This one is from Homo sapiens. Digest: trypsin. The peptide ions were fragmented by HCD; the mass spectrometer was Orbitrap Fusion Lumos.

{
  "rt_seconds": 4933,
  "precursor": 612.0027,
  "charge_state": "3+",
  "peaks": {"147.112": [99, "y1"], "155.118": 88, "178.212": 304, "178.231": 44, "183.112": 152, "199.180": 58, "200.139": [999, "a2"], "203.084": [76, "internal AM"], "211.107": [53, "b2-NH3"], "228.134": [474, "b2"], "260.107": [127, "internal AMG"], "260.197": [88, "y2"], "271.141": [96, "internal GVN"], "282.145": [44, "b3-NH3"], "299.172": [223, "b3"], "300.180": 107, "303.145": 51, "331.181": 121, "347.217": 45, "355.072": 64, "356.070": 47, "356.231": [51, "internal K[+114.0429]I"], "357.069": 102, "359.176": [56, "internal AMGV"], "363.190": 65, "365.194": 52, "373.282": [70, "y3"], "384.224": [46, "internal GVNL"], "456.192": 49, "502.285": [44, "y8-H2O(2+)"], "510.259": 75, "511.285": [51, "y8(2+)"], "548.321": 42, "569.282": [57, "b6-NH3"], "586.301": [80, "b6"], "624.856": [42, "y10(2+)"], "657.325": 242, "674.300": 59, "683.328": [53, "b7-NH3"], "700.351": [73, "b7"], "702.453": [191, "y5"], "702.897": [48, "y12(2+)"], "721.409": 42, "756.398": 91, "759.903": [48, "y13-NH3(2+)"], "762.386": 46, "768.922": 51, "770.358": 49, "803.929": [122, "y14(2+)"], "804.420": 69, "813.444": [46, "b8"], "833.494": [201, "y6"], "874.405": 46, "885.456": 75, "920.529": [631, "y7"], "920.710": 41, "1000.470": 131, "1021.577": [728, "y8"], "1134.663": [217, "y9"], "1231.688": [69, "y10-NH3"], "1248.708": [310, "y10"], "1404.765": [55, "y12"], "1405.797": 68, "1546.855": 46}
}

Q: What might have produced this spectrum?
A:
1. NLAMGVNLTSMSK[+114.0429]ILK [confident]